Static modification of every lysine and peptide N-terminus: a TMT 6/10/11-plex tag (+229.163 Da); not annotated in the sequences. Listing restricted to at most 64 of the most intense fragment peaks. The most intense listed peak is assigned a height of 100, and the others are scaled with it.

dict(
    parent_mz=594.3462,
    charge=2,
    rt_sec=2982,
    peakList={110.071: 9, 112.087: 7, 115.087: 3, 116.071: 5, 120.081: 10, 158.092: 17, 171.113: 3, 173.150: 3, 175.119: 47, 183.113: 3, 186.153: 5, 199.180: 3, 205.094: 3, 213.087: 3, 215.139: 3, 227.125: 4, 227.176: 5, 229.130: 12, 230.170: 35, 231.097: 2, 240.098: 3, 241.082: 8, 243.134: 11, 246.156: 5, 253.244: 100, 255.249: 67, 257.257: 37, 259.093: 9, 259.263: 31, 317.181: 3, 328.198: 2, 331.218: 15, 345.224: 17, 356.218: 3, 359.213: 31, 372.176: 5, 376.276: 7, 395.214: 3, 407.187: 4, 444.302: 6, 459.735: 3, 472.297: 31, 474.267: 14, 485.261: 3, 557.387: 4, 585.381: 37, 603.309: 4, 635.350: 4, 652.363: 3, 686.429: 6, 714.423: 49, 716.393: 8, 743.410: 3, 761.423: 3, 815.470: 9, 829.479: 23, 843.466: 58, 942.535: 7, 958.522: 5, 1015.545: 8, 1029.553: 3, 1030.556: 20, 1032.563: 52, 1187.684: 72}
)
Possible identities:
  ELLEEVAR (99%)
Precursor mass error: +1.5 ppm
Cleavages seen: 7 of 7
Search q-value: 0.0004
Protein match: Alpha-glucan water dikinase 1 (KIW84_043385, A0A9D4XFA3)
Neutral mass: 1186.678 Da
Annotation: imm R-NH3 at 112.087 | y1-NH3 at 158.092 | y1 at 175.119 | y2-NH3 at 229.130 | whole tag at 230.170 | y2 at 246.156 | y3-NH3 at 328.198 | a1 at 331.218 | y3 at 345.224 | internal-LLE at 356.218 | b1 at 359.213 | internal-LEE at 372.176 | a2 at 444.302 | b2 at 472.297 | y4 at 474.267 | internal-LLEE at 485.261 | a3 at 557.387 | b3 at 585.381 | y5 at 603.309 | a4 at 686.429 | b4 at 714.423 | y6 at 716.393 | a5 at 815.470 | y7 at 829.479 | b5 at 843.466 | b6 at 942.535 | precursor at 1187.684

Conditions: The sample was obtained from Lathyrus oleraceus subsp. oleraceus. The sample: material: seed protein isolate. Proteolytic enzyme: trypsin. Spectrometer: Q Exactive.